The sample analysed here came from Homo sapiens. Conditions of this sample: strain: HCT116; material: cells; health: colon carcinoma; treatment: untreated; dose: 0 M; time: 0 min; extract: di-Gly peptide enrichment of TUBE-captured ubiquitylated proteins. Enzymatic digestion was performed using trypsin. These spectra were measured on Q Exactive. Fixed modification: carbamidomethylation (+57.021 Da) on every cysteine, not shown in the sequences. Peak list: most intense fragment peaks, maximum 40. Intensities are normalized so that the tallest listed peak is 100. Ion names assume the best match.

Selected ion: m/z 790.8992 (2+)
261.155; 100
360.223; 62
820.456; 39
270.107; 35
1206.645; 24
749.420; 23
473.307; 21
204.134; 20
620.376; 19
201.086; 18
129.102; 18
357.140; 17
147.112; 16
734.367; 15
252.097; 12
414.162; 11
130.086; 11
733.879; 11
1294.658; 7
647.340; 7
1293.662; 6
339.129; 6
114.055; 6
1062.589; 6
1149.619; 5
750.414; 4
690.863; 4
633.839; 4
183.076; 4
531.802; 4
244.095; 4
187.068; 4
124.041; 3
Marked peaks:
mz,ion
147.11,y1 +K
204.13,y2 +G
261.16,y3 +G
360.22,y4 +V
473.31,y5 +I
620.38,y6 +F
749.42,y7 +E
820.46,y8 +A
1062.59,y9 +K[GG]
531.80,y9++
1149.62,y10 +S
1206.65,y11 +G
1293.66,y12 +S
647.34,y12++
690.86,y13++ +S
734.37,y14++ +S
114.06,b1 +[Acetyl]-A
201.09,b2 +S
129.10,y1-H2O
130.09,y1-NH3
183.08,b2-H2O
270.11,b3-H2O
357.14,b4-H2O
414.16,b5-H2O
1294.66,y12 M+1
Leading candidate: [Acetyl]-ASSSGSK[GG]AEFIVGGK
Reliability: high, 99%
PTMs: acetylation on the N-terminus and a diglycine remnant of ubiquitin on K7; Formula: C67H109N19O25; Calculated mass: 1579.7842 Da; Precursor error: -0.2 ppm; Cleavages seen: 14 of 14; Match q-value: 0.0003; Source protein: Casein kinase I isoform alpha (CSNK1A1, P48729); Protein positions: 2-16; Precursor neutral mass: 1579.784 Da